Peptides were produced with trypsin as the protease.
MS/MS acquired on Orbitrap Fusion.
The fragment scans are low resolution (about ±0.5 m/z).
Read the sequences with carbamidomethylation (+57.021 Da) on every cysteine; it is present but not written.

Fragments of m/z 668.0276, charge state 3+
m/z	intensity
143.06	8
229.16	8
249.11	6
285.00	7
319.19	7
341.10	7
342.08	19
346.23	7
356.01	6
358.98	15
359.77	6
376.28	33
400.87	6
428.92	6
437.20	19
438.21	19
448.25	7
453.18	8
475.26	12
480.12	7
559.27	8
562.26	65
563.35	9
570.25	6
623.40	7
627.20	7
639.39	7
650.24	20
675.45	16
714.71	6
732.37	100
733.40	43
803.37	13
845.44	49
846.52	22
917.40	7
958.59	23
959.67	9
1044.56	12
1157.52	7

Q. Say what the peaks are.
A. [(229.16, "b2"), (319.19, "y3"), (376.28, "y4"), (475.26, "y5"), (480.12, "y10++"), (562.26, "y6"), (563.35, "y6 iso1"), (570.25, "b9-H2O++"), (675.45, "y7"), (732.37, "y8"), (733.40, "y8 iso1"), (803.37, "b6"), (845.44, "y9"), (846.52, "y9 iso1"), (958.59, "y10"), (959.67, "y10 iso1"), (1044.56, "b8"), (1157.52, "b9")]

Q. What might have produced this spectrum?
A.
1) LDTFYYLQLLGISVGGSR | confident